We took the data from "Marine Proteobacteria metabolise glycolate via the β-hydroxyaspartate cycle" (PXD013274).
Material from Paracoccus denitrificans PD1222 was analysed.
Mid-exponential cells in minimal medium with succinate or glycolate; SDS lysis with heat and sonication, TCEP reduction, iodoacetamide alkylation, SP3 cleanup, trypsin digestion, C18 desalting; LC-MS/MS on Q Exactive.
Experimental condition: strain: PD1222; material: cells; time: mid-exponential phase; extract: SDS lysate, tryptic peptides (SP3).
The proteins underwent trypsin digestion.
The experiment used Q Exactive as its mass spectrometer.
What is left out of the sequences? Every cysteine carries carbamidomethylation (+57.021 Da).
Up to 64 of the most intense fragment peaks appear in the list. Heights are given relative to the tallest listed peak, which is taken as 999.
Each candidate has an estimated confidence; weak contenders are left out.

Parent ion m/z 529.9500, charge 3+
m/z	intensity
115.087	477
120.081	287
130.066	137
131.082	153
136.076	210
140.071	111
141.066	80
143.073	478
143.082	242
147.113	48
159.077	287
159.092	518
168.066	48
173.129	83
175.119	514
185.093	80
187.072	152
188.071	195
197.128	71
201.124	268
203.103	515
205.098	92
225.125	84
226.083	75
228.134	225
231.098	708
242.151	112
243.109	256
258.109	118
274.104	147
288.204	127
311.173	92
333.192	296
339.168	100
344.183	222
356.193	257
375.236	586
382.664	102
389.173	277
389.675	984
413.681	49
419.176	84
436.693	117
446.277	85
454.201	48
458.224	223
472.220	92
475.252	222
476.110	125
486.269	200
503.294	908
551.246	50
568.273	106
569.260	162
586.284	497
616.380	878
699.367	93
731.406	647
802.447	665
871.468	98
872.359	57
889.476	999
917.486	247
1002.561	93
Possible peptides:
* TELNQLSADLQSLR	0.99
Chemical formula: C66H114N20O25
Monoisotopic mass: 1586.8264 Da
Bonds covered: 12 of 13
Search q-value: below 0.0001
From protein: Cell division coordinator CpoB (cpoB, A1AZV6)
Protein positions: 36-49
Fragment annotation:
131.08	internal SA-CO
141.07	internal SA-H2O
159.08	internal SA
173.13	internal LS-CO
175.12	y1
187.07	internal AD
201.12	internal LS
203.10	a2
228.13	internal LN
231.10	b2
242.15	internal QL
243.11	internal NQ
274.10	internal SAD
288.20	y2
344.18	b3
356.19	internal LNQ
375.24	y3
458.22	b4
486.27	y4-NH3
503.29	y4
568.27	b5-H2O
569.26	b5-NH3
586.28	b5
616.38	y5
699.37	b6
731.41	y6
802.45	y7
871.47	y8-H2O
889.48	y8
1002.56	y9